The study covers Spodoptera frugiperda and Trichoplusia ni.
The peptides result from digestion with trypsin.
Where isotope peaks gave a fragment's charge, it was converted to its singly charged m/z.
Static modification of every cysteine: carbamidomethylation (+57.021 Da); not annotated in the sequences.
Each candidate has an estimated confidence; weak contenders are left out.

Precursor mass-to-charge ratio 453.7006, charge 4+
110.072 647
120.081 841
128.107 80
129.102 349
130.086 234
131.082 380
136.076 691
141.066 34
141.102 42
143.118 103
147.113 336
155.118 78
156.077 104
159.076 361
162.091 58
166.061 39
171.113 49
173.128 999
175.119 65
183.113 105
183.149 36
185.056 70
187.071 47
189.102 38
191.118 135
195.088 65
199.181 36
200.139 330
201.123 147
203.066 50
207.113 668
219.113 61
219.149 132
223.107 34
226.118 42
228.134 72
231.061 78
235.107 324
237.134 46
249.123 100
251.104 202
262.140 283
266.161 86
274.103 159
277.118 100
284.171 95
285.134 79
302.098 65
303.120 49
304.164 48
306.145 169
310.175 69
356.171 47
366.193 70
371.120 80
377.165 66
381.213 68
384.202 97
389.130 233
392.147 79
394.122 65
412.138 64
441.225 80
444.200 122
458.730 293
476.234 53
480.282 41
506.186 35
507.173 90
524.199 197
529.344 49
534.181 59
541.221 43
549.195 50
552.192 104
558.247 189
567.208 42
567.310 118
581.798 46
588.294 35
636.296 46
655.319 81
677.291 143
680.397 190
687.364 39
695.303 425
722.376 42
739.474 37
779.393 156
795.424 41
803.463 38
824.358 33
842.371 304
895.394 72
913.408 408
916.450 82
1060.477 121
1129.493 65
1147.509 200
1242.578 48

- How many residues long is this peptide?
  Residues: 15.

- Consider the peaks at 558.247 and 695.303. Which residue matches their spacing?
  The gap equals 137.056 and corresponds to histidine (H), which has a residue mass of 137.059.

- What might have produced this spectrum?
  SADDYLSFAFHNCHK
Probability: 0.99

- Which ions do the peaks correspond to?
  imm H at 110.072 | imm F at 120.081 | y1-H2O at 129.102 | y1-NH3 at 130.086 | a2 at 131.082 | imm Y at 136.076 | b2-H2O at 141.066 | y1 at 147.113 | b2 at 159.076 | int(LS-CO) at 173.128 | int(LS-H2O) at 183.113 | int(AD) at 187.071 | int(FA-CO) at 191.118 | int(LS) at 201.123 | int(DD-CO) at 203.066 | int(SF-CO) at 207.113 | int(FA) at 219.113 | int(DD) at 231.061 | int(SF) at 235.107 | y2-H2O at 266.161 | b3 at 274.103 | y2 at 284.171 | int(FH) at 285.134 | int(ADD) at 302.098 | int(SFA) at 306.145 | int(AFH) at 356.171 | b4-H2O at 371.120 | b4 at 389.130 | int(DDY) at 394.122 | int(HNC) at 412.138 | y3 at 444.200 | a5 at 524.199 | b5-H2O at 534.181 | y4-NH3 at 541.221 | int(HNCH) at 549.195 | b5 at 552.192 | y4 at 558.247 | y5 at 695.303 | y6 at 842.371 | y7 at 913.408 | y8 at 1060.477 | y9-H2O at 1129.493 | y9 at 1147.509 | y10-H2O at 1242.578

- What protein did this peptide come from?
  PCI domain-containing protein 2 homolog (LOC118268151, A0A2H1V6H7, Spodoptera frugiperda), residues 225 to 239.